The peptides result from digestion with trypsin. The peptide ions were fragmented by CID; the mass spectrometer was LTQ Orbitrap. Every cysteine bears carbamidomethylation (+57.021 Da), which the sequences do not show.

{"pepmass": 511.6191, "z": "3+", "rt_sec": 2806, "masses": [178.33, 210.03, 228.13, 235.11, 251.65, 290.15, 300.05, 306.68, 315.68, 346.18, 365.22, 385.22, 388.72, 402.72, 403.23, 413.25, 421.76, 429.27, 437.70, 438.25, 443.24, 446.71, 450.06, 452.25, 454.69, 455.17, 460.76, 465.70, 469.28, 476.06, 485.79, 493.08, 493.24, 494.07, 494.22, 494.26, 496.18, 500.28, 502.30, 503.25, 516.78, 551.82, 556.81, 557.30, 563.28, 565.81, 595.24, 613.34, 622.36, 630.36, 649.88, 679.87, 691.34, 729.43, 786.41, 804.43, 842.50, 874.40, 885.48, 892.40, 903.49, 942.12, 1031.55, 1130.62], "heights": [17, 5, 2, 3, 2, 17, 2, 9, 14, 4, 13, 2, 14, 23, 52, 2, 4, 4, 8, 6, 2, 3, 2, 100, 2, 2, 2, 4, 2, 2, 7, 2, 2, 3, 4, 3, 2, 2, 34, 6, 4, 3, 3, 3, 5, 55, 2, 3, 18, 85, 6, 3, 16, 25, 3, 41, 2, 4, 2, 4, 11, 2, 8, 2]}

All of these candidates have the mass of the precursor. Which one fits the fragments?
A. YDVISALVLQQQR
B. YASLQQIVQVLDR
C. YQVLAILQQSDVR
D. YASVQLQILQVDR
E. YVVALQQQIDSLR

Option B, YASLQQIVQVLDR. Counting the matched b and y ions gives 0 for A, 19 for B, 0 for C, 6 for D and 1 for E.

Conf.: almost certain, 99%
Explained peaks: 228.13 int(VQ) | 235.11 b(2) | 251.65 y(4)^2+ | 290.15 y(2) | 306.68 y(5)-H2O^2+ | 315.68 y(5)^2+ | 365.22 y(6)^2+ | 385.22 y(3)-H2O | 403.23 y(3) | 413.25 y(7)-NH3^2+ | 421.76 y(7)^2+ | 469.28 int(QQIV) | 485.79 y(8)^2+ | 502.30 y(4) | 563.28 b(5) | 613.34 y(5)-NH3 | 630.36 y(5) | 649.88 y(11)^2+ | 691.34 b(6) | 729.43 y(6) | 786.41 b(7)-H2O | 804.43 b(7) | 842.50 y(7) | 885.48 b(8)-H2O | 903.49 b(8) | 1031.55 b(9) | 1130.62 b(10)